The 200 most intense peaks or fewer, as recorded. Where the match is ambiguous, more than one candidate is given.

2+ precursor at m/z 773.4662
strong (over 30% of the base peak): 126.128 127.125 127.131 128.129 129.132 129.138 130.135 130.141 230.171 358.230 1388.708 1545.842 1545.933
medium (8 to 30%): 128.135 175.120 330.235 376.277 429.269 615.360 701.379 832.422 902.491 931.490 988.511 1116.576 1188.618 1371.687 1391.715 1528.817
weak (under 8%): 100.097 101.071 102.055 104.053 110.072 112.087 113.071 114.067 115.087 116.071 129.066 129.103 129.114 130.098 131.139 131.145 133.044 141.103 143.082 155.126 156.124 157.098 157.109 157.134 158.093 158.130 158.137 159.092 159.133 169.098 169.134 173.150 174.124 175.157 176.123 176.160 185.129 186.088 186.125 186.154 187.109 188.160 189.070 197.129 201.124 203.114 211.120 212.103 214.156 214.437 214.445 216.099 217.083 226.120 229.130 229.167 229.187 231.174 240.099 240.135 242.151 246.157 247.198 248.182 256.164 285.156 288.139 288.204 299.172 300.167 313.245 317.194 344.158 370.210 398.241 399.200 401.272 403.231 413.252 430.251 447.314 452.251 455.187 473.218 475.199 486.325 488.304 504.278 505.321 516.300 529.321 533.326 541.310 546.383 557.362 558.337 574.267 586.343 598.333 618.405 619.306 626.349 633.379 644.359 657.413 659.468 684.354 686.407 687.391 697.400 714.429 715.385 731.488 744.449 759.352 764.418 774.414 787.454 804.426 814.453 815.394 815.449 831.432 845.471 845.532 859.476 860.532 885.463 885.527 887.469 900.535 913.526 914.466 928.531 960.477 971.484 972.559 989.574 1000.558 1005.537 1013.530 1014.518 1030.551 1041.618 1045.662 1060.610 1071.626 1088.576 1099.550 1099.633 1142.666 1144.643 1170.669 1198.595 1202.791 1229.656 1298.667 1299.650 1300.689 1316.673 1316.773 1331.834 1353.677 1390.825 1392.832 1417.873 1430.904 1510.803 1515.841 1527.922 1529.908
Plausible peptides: {"GAK[TMT6plex]AEEILEK[TMT6plex]": 0.85}
Mods: a TMT 6/10/11-plex tag on K3 and a TMT 6/10/11-plex tag on K10 | Molecular formula: C63[13C]8H122N14[15N]2O21 | Calculated monoisotopic mass: 1544.9180 Da | Mass error: -0.1 ppm | Share of listed intensity explained: 46% | Bonds covered: 8 of 9 | Protein match: Large ribosomal subunit protein uL5 (RPL11, P62913) | Residues: 76-85 | Precursor neutral mass: 1544.918 Da | Order not shown by the fragments: G1-A2
Assignments: 129.132 -> tag reporter, 230.171 -> whole tag, 127.131 -> tag reporter, 128.129 -> tag reporter, 127.125 -> tag reporter, 126.128 -> tag reporter, 130.141 -> tag reporter, 130.135 -> tag reporter, 129.138 -> tag reporter, 1545.933 -> p, 128.135 -> tag reporter, 376.277 -> y1, 815.449 -> b6, 231.174 -> whole tag isotope, 101.071 -> a2, 618.405 -> y3, 928.531 -> b7, 486.325 -> b3, 1170.669 -> b9, 505.321 -> y2, 1041.618 -> b8, 686.407 -> b5, 731.488 -> y4, 1417.873 -> y8, 1060.610 -> y7, 131.139 -> tag reporter, 557.362 -> b4, 900.535 -> a7, 860.532 -> y5, 989.574 -> y6, 787.454 -> a6, 102.055 -> Imm-E, 131.145 -> tag reporter, 1142.666 -> a9

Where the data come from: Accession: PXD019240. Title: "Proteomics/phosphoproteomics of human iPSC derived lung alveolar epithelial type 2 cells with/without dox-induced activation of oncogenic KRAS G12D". Origin (species): Homo sapiens. Experimental condition: strain: iPSC line with NKX2-1 GFP and SFTPC tdTomato reporters; material: iPSC-derived alveolar epithelial type 2 cells; genotype: doxycycline-inducible KRAS G12D in AAVS1; extract: whole proteome; tmt mix: doxycycline vs vehicle. The digest was prepared with trypsin. What were the spectra measured on? Q Exactive HF-X. Multiply charged fragments may be listed at their singly charged m/z, since the data were charge-deconvoluted.